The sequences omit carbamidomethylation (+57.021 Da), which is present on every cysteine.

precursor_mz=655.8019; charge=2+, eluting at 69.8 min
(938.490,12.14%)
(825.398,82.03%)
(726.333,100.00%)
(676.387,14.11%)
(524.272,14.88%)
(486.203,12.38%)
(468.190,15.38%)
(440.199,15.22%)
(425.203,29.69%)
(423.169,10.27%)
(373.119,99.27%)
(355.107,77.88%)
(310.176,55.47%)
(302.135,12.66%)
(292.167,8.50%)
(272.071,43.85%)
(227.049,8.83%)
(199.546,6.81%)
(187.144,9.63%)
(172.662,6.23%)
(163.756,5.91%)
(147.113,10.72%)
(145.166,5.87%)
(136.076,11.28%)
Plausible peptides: {"CQ(-nh3)TLVSDVDYK": "75%", "something unlisted": "25%"}
Ions assigned: immonium Y at 136.076; y1 at 147.113; b2 at 272.071; y2-H2O at 292.167; internal-VSD at 302.135; y2 at 310.176; b3-H2O at 355.107; b3 at 373.119; y3 at 425.203; b4-H2O at 468.190; b4 at 486.203; y4 at 524.272; y6 at 726.333; y7 at 825.398; y8 at 938.490

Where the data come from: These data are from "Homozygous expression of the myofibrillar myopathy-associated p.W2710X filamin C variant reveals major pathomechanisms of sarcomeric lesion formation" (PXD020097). The sample under study is from Mus musculus. Sample conditions: material: soleus muscle fiber sarcoplasm, laser-microdissected; extract: tryptic digest. Digestion of the proteins employed trypsin. MS/MS acquired on Q Exactive.